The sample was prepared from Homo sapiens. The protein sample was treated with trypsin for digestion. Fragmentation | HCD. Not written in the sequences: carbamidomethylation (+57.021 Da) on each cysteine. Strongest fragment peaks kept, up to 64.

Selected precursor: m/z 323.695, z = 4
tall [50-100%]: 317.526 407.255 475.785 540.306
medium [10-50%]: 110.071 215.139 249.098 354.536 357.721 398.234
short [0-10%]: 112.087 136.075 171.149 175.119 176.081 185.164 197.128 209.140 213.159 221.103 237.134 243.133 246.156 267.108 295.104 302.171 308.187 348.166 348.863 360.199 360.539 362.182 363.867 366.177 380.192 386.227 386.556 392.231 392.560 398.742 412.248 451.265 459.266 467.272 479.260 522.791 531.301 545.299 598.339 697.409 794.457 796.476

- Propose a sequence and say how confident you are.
  #1 VLEHVVRVNAR [0.99]

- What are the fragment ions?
  110.071 is imm(H); 112.087 is imm(R-NH3); 175.119 is y1; 185.164 is a2; 209.140 is HV-CO internal; 213.159 is b2; 215.139 is LE-CO internal; 237.134 is HV internal; 243.133 is LE internal; 246.156 is y2; 249.098 is EH-H2O internal; 267.108 is EH internal; 308.187 is y5^2; 317.526 is y8^3; 348.166 is EHV-H2O internal; 357.721 is y6^2; 360.199 is y3; 360.539 is y9^3; 362.182 is LEH-H2O internal; 366.177 is EHV internal; 380.192 is LEH internal; 398.234 is y10^3; 398.742 is y7-NH3^2; 407.255 is y7^2; 451.265 is a4; 459.266 is y4; 467.272 is y8-NH3^2; 475.785 is y8^2; 479.260 is b4; 531.301 is y9-H2O^2; 540.306 is y9^2; 598.339 is y5-NH3; 697.409 is y6-NH3; 796.476 is y7-NH3

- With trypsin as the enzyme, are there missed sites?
  The chain stayed uncut after R7, which makes 1.

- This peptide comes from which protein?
  Melanoma-associated antigen 4 (MAGEA4, P43358), residues 287 to 297 (shared; other genes: 1).

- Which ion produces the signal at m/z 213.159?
  m/z 213.159 corresponds to b2, i.e. the first 2 residues (VL), charge 1+.

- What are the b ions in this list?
  b2 and b4.